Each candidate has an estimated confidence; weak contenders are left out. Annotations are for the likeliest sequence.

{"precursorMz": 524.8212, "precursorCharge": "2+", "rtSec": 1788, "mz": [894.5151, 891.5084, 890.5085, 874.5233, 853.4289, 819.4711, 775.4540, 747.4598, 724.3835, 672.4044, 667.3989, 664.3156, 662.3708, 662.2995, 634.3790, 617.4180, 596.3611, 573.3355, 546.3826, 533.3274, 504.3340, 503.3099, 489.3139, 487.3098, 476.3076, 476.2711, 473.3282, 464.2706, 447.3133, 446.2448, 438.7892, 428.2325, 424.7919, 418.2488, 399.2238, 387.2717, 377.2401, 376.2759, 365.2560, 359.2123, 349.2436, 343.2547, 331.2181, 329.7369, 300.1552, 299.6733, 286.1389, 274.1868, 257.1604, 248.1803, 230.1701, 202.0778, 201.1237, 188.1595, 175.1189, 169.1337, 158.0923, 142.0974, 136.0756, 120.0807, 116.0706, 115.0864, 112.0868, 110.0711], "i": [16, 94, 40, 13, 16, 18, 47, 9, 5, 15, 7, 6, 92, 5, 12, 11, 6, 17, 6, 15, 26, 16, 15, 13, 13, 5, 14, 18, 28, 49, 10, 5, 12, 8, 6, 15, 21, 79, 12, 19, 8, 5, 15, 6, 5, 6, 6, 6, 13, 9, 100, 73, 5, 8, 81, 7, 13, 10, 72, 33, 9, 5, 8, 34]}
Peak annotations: {"y1 +R": 175.1189, "y2 +V": 274.1868, "y3 +I": 387.2717, "y5 +GE": 573.3355, "y6 +V": 672.4044, "b1 +(tmt)-F": 377.2401, "b2 +V": 476.3076, "b3 +G": 533.3274, "b4 +E": 662.3708, "b5 +I": 775.4540, "b6 +V": 874.5233, "y1-NH3": 158.0923, "y2-NH3": 257.1604, "a1": 349.2436, "a4": 634.3790, "a5": 747.4598, "int VGE": 286.1389, "int GEI": 300.1552, "int VGEI": 399.2238, "R-NH3 immonium": 112.0868, "F immonium": 120.0807, "intact tag": 230.1701}
Putative IDs:
  (tmt)-FVGEIVR: 95%
Modifications: a TMT 6/10/11-plex tag on the N-terminus
Backbone bonds with an ion: 6 of 6
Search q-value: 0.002
Measured neutral mass: 1047.628 Da
Stretches of unproven order: none

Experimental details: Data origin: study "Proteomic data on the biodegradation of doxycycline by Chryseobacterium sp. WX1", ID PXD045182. Source organism: Chryseobacterium sp. P567. The sample: strain: WX1; material: cells; time: 24 h; medium: doxycycline degradation medium. The proteins were cleaved with trypsin. The instrument was Orbitrap Exploris 480, and the fragmentation method was HCD.